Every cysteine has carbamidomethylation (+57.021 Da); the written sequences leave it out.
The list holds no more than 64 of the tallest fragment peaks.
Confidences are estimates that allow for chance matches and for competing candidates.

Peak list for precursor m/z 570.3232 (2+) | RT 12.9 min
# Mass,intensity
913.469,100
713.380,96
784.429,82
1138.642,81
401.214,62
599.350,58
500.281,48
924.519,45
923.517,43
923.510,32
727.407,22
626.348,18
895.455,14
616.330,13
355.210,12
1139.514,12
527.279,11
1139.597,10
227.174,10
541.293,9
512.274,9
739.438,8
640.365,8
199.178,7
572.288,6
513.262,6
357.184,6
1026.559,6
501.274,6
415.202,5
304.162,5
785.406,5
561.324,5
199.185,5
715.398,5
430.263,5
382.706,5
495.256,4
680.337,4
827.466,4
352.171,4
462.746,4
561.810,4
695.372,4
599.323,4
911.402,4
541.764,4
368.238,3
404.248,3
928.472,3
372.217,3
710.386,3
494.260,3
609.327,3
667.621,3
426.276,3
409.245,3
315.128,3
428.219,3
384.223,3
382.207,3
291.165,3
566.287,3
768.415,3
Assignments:
304.162 → y2 +ER
401.214 → y3 +P
500.281 → y4 +V
599.350 → y5 +V
727.407 → y6 +Q
784.429 → y7 +G
913.469 → y8 +E
1026.559 → y9 +I
227.174 → b2 +LI
541.293 → b5 +EGQ
640.365 → b6 +V
739.438 → b7 +V
710.386 → y6-17
895.455 → y8-18
199.178 → a2
561.324 → prec-18^2+
561.810 → prec-17^2+
315.128 → internal EGQ
384.223 → internal GQVV
Suggested sequence: LIEGQVVPER (confidence 99%)
Mods: none
Calculated mass: 1138.6346 Da
Mass error: -2.4 ppm
Intensity explained: 47%
Source protein: Uncharacterized protein (Amuc_1828, B2UN35)
Organism: Akkermansia muciniphila
Residues whose order the peaks leave open: E9-R10

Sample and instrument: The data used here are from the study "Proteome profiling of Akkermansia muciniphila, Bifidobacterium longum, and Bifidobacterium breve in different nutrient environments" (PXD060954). The sample was taken from Akkermansia muciniphila ATCC BAA-835. The protease used was trypsin. For these measurements the instrument was timsTOF Pro.